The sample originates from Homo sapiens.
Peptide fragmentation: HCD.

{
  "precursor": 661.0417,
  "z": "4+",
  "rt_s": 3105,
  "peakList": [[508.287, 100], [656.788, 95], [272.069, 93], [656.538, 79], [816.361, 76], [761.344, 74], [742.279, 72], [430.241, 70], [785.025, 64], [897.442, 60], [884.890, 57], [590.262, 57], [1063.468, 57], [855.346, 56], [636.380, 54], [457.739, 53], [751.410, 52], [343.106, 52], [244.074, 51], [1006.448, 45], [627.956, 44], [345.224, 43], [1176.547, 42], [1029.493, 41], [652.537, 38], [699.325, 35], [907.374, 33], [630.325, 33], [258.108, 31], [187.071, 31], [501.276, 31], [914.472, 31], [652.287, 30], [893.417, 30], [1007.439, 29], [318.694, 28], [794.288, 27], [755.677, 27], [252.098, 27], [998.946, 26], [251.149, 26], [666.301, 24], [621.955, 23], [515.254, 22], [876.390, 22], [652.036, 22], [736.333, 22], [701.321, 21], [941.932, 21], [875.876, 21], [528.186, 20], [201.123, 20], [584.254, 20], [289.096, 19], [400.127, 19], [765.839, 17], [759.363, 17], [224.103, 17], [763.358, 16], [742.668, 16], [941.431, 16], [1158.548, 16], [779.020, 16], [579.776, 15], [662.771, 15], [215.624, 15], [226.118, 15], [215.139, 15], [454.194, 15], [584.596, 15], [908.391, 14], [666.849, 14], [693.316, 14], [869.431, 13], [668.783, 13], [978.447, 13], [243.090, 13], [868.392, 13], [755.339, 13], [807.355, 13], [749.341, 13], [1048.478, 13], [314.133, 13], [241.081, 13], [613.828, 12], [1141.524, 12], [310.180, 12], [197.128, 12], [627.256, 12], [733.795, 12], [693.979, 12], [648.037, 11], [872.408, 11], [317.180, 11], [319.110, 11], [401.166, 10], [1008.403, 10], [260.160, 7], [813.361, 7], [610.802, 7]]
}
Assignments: 187.071 = internal GE; 251.149 = internal LH; 258.108 = internal AGE; 272.069 = b2-NH3; 289.096 = b2; 310.180 = y5-NH3++; 318.694 = y5++; 343.106 = b3-NH3; 345.224 = y3; 400.127 = b4-NH3; 401.166 = internal GEVD; 457.739 = y7++; 508.287 = y4; 515.254 = y8++; 528.186 = b5-H2O; 579.776 = y9++; 590.262 = y14+++; 627.256 = b6-H2O; 627.956 = y15+++; 636.380 = y5; 656.538 = prec-H2O++++; 656.788 = prec-NH3++++; 666.301 = y16+++; 668.783 = b12-H2O++; 699.325 = y17+++; 701.321 = y11++; 733.795 = b13-NH3++; 742.279 = b7-H2O; 751.410 = y6; 761.344 = y19+++; 765.839 = y12++; 785.025 = y20+++; 807.355 = y13-H2O++; 816.361 = y13++; 855.346 = b15-H2O++; 875.876 = y14-H2O++; 884.890 = y14++; 897.442 = y7-NH3; 914.472 = y7; 941.431 = y15++; 941.932 = y15++ 13C; 998.946 = y16++; 1029.493 = y8; 1048.478 = y17++; 1141.524 = y19++; 1158.548 = y9
Sequence: QC(+57.02)AGEVDLHTENEEDYDKYGIR (0.99)
Molecular formula: C110H165N31O43S; Monoisotopic mass: 2640.1398 Da; Error: -0.8 ppm; Explained intensity: 61%; Bond coverage: 16 of 21; Precursor neutral mass: 2640.138 Da; Residues whose order the peaks leave open: Q1-C2, G4-E5, N12-E13, G20-R22